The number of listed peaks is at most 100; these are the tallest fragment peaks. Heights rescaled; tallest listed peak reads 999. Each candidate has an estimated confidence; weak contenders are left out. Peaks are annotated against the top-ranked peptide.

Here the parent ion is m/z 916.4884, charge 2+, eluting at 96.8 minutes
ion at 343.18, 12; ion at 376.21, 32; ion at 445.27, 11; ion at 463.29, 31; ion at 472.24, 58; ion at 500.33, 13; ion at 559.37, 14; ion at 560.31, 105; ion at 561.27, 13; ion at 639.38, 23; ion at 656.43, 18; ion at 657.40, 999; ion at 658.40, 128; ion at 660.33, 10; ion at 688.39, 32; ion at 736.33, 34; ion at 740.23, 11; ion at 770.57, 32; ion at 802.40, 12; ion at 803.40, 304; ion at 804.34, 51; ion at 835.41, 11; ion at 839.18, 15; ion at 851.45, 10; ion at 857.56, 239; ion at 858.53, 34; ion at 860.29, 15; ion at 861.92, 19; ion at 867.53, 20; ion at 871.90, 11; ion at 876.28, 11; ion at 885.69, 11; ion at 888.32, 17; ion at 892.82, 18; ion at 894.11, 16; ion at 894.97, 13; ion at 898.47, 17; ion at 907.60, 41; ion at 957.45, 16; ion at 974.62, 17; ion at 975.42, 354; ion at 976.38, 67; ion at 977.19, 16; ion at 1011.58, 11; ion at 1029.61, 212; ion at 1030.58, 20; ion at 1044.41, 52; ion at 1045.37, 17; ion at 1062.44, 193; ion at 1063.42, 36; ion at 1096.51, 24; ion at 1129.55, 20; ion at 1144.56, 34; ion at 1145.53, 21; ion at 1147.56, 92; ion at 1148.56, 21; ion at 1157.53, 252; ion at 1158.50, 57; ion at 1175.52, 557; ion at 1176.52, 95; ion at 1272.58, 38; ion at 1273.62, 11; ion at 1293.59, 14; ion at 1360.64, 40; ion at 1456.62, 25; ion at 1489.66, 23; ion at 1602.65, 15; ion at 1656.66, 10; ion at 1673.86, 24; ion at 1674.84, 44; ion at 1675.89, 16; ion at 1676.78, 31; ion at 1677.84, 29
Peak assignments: {"376.21": "y1+ +K(tmt)", "463.29": "y2+ +S", "560.31": "y3+ +P", "657.40": "y4+ +P", "770.57": "y5+ +I", "857.56": "y6+ +S", "1029.61": "y8+ +GD", "1144.56": "y9+ +D", "1360.64": "y11+ +SE", "1489.66": "y12+ +E", "472.24": "b2+ +(tmt)-LE", "688.39": "b4+ +SE", "803.40": "b5+ +D", "975.42": "b7+ +GD", "1062.44": "b8+ +S", "1175.52": "b9+ +I", "1272.58": "b10+ +P", "1456.62": "b12+ +PS", "639.38": "y4-H2O+", "736.33": "y12-H2O++", "1044.41": "b8-H2O+", "1157.53": "b9-H2O+", "1147.56": "a9+", "907.60": "parent-H2O++", "561.27": "y3+ isotope", "658.40": "y4+ isotope", "804.34": "b5+ isotope", "858.53": "y6+ isotope", "976.38": "b7+ isotope", "1030.58": "y8+ isotope", "1045.37": "b8-H2O+ isotope", "1063.42": "b8+ isotope", "1145.53": "y9+ isotope", "1158.50": "b9-H2O+ isotope", "1176.52": "b9+ isotope"}
Candidate: (tmt)-LESEDGDSIPPSK(tmt) (99%)
Modified residues: a TMT 6/10/11-plex tag on the N-terminus and a TMT 6/10/11-plex tag on K13
Calculated mass: 1830.9617 Da
Precursor mass error: +0.3 ppm
Bond coverage: 10 of 12
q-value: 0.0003
Protein match: Phosducin (Pdc, Q9QW08)
Measured neutral mass: 1830.962 Da
Order not fixed by the main ion series: S3-E4, G6-D7

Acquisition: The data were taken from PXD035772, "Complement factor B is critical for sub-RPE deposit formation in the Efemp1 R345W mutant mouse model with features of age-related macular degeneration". The sample originates from Mus musculus. The proteins underwent trypsin digestion. Fragmentation: CID; instrument: Orbitrap Fusion Lumos. MS2 resolution: low (0.5 m/z tolerance).